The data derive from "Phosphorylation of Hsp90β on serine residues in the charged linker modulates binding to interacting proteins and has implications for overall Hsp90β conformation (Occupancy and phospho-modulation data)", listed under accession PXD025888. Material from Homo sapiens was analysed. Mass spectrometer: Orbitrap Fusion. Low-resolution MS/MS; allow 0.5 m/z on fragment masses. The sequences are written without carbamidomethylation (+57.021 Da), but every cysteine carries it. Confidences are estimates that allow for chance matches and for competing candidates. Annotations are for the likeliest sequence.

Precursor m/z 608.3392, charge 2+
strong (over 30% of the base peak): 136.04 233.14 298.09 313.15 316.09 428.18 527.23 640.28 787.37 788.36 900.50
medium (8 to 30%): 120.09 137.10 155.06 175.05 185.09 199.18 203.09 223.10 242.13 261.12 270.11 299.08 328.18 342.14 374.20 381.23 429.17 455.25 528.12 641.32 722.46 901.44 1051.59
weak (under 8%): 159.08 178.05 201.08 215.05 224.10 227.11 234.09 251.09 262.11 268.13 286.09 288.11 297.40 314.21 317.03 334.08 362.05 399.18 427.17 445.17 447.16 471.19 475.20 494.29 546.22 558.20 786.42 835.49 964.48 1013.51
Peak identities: y1 +K[Label:13C(6)15N(2)] = 155.06, y2 +S = 242.13, y3 +A = 313.15, y4 +D = 428.18, y5 +V = 527.23, y6 +L = 640.28, y7 +F = 787.37, y8 +I = 900.50, y9 +L = 1013.51, b2 +DS = 203.09, b3 +L = 316.09, b4 +I = 429.17, b2-18 = 185.09, b3-18 = 298.09, b5-18 = 558.20, a2 = 175.05, a3 = 288.11, imm F = 120.09, y5 isotope = 528.12, y6 isotope = 641.32, y8 isotope = 901.44
Assignment: DSLIFLVDASK[Label:13C(6)15N(2)]
Confidence: firm
Matched intensity: 55% | Bonds covered: 9 of 10 | Protein match: X-ray repair cross-complementing protein 6 (XRCC6, P12956) | Position in protein: 36-46 | Protein's organism: Homo sapiens | Observed mass: 1214.664 Da | Residues the ladder does not order: D1-S2